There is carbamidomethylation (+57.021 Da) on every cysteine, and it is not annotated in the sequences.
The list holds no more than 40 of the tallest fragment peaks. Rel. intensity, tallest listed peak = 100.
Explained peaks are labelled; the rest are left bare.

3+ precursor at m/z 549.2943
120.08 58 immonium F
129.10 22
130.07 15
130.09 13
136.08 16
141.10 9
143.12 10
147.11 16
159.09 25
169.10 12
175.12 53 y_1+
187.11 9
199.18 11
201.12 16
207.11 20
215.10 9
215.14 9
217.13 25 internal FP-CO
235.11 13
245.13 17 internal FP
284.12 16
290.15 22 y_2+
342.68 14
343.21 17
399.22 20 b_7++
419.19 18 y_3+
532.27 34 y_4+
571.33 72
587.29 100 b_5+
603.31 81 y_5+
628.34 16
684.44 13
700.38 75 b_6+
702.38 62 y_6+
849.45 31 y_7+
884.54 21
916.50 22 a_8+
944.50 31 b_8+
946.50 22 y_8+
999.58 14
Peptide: ARFPDLPFVALEDR
ID confidence: confident
Next best: none in contention
Modified residues: none
Calculated monoisotopic mass: 1644.8624 Da
Intensity explained: 62%
Bonds covered: 9 of 13
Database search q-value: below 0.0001
Protein: 5'(3')-deoxyribonucleotidase, mitochondrial (Nt5m, Q8VCE6)
Protein positions: 51-64
Organism: Mus musculus
Precursor neutral mass: 1644.861 Da
Residues whose order the peaks leave open: A1-D5

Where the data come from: The specimen is from Mus musculus. Sample conditions: genotype: wild type. Protein digestion was performed with trypsin. Fragmentation: HCD; instrument: Q Exactive Plus.